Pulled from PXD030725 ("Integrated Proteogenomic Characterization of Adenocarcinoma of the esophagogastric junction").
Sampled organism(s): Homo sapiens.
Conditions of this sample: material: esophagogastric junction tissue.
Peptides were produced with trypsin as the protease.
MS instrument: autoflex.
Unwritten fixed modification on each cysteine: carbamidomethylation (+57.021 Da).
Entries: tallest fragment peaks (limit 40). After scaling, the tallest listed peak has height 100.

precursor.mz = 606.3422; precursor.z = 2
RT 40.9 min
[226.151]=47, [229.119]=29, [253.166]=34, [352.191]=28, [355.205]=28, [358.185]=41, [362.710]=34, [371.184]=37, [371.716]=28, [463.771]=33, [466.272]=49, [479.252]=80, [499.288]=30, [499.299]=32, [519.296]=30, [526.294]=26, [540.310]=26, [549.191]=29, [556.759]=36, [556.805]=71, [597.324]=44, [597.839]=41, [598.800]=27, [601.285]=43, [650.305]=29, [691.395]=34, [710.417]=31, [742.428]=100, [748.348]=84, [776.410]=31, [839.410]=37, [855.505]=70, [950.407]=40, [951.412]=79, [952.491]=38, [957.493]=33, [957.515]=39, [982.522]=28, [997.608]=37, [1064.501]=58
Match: VDAALHTMLLK (99%)
Chemical formula: C54H94N14O15S; Calculated mass: 1210.6744 Da; Precursor error: -3.7 ppm; Share of listed intensity explained: 29%; Bonds covered: 7 of 10; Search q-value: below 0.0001; Source protein: N-alpha-acetyltransferase 35, NatC auxiliary subunit (NAA35, Q5VZE5); Location: 467-477; Organism: Homo sapiens; Measured neutral mass: 1210.670 Da; Order not fixed by the main ion series: H6-M8, L10-K11
Labelled peaks:
y6: 742.428
y10++: 556.805
y7: 855.505
prec-NH3++: 597.839
b9: 952.491
b8: 839.410
y6-H2O++: 362.710
y8++: 463.771
y9++: 499.299
y6++: 371.716